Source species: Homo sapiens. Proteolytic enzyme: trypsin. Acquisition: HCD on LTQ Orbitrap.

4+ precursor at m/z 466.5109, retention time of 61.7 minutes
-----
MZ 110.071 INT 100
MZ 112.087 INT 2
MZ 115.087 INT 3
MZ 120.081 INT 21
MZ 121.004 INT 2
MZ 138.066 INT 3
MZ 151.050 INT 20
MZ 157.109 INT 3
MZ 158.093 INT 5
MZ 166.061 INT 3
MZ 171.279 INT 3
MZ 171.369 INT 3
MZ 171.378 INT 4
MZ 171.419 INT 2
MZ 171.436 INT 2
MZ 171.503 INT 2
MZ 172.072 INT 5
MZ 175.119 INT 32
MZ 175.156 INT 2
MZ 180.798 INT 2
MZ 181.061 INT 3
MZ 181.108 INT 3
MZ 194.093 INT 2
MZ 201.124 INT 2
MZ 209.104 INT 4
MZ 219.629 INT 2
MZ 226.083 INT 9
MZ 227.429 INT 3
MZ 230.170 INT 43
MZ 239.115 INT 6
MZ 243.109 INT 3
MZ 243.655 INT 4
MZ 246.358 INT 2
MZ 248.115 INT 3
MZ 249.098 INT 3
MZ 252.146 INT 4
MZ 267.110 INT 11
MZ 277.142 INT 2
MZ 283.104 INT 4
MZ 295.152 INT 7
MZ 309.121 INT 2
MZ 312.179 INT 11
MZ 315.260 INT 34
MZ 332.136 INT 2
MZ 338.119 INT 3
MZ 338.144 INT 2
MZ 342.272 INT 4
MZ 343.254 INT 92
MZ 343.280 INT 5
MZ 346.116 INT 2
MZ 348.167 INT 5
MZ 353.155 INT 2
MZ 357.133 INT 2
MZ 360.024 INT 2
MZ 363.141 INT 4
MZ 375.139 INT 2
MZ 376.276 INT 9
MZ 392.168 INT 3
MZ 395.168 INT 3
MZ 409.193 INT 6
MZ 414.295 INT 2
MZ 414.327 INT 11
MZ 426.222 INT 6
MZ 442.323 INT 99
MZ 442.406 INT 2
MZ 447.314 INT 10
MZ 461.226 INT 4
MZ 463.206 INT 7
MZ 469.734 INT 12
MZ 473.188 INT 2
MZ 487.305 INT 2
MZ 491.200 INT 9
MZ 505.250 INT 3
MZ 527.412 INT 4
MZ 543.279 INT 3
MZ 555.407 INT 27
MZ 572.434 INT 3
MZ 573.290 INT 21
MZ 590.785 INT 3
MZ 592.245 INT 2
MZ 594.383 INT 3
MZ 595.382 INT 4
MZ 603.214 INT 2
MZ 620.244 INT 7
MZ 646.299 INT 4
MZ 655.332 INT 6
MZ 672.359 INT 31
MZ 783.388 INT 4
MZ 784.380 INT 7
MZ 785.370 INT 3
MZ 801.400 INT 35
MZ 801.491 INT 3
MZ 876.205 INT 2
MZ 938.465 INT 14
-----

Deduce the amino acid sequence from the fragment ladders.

At charge 4+, a precursor m/z of 466.5109 gives a neutral mass of 1862.014 Da.

Take water plus a proton (19.018) as the start and read the y series from the C-terminus:
y1 175.119: +156.101 = R
y2 312.179: +137.060 = H
y3 426.222: +114.043 = N
y4 573.290: +147.068 = F
y5 672.359: +99.069 = V
y6 801.400: +129.041 = E
y7 938.465: +137.065 = H
Between the last y ion and the whole peptide (MH+): 924.56 = a gap of unknown composition

b-ion series, N-terminus onward, starting at 1.007 (a proton):
b1 343.254: +342.247 = L/I with the terminal +229.16
b2 442.323: +99.069 = V
b3 555.407: +113.084 = L/I

b 555.407 plus y 938.465 differs from the neutral mass plus two protons by 370.16 = a gap of unknown composition

The steps fix [TMT6plex]-LVL{370.16}HEVFNHR, where a mass stands for residues that they leave open. L = Leu or Ile.

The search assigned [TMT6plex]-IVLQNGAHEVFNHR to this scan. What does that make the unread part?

QNGA accounts for the 370.16 gap (calc. 370.160).
The peptide's calculated mass is 1862.011 Da.

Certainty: near certain
Marked peaks: 175.119 (y1), 312.179 (y2), 426.222 (y3), 573.290 (y4), 672.359 (y5), 801.400 (y6), 938.465 (y7), 469.734 (y7 2+), 505.250 (y8 2+), 590.785 (y10 2+), 343.254 (b1), 442.323 (b2), 555.407 (b3), 157.109 (y1-H2O), 158.093 (y1-NH3), 295.152 (y2-NH3), 409.193 (y3-NH3), 655.332 (y5-NH3), 783.388 (y6-H2O), 784.380 (y6-NH3), 646.299 (y11-NH3 2+), 315.260 (a1), 414.327 (a2), 527.412 (a3), 172.072 (internal-NG), 181.108 (internal-AH-CO), 209.104 (internal-AH), 239.115 (internal-HE-CO), 243.109 (internal-QN), 249.098 (internal-HE-H2O), 267.110 (internal-HE), 338.144 (internal-AHE), 395.168 (internal-GAHE), 110.071 (immonium H), 112.087 (immonium R-NH3), 120.081 (immonium F), 230.170 (cleaved tag)